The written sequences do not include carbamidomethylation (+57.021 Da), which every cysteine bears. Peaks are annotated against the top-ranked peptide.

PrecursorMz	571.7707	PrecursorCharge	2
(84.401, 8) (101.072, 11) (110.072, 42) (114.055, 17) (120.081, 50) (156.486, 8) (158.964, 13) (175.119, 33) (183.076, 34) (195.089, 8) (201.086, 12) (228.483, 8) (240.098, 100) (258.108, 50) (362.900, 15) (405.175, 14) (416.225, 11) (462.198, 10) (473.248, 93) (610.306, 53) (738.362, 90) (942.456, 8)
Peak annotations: y(1) 175.119, y(4) 416.225, y(5) 473.248, y(6) 610.306, y(8) 738.362, y(10) 942.456, b(1) 114.055, b(2) 201.086, b(3) 258.108, b(4) 405.175, b(5) 462.198, b(2)-H2O 183.076, b(3)-H2O 240.098, int(HG) 195.089, imm(H) 110.072, imm(F) 120.081
Candidate peptides: {"(ac)-ASGFGAHGGPSR": "firm"}
Calculated monoisotopic mass: 1141.5265 Da; Precursor error: +0.3 ppm; Bond coverage: 9 of 11; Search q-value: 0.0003; Protein match: NADH dehydrogenase [ubiquinone] iron-sulfur protein 5 (BJF96_g9602, A0A2J8E279); Position in protein: 2-13; Protein's organism: Verticillium dahliae; Residues the ladder does not order: G9-S11

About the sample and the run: The sample was obtained from Verticillium dahliae JR2. Conditions of this sample: strain: JR2; material: mycelium; medium: potato dextrose medium; time: 5 days growth; extract: GFP-Trap pull-down eluate. Digestion protease: trypsin. Run on Q Exactive HF. The software merged each recognised isotope cluster into one peak at charge 1.